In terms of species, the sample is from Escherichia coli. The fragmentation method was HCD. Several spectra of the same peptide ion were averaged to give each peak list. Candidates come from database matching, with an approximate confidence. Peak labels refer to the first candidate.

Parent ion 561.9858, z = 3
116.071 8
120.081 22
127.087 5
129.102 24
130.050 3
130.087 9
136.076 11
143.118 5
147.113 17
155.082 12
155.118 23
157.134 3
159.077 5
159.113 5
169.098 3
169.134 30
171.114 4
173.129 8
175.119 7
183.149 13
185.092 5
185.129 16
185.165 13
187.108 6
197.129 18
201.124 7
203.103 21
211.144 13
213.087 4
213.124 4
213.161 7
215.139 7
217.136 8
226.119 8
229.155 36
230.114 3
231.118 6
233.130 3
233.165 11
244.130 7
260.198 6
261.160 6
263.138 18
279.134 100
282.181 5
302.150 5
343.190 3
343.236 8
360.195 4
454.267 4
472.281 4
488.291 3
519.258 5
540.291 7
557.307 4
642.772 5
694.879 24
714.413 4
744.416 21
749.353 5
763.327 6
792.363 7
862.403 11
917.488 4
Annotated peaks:
147.113 y1 +K
343.236 y3 +PV
472.281 y4 +E
694.879 y12^2
744.416 y13^2 +V
197.129 b2 +VP
454.267 b5 +VGT
129.102 y1-H2O
130.087 y1-NH3
229.155 y2-NH3
169.134 a2
488.291 internal VQFI
120.081 Imm-F
Candidate: VPVGTRVQFIDEPVK, probability 0.90
Modifications: none
Monoisotopic mass: 1682.9356 Da
Share of listed intensity explained: 32%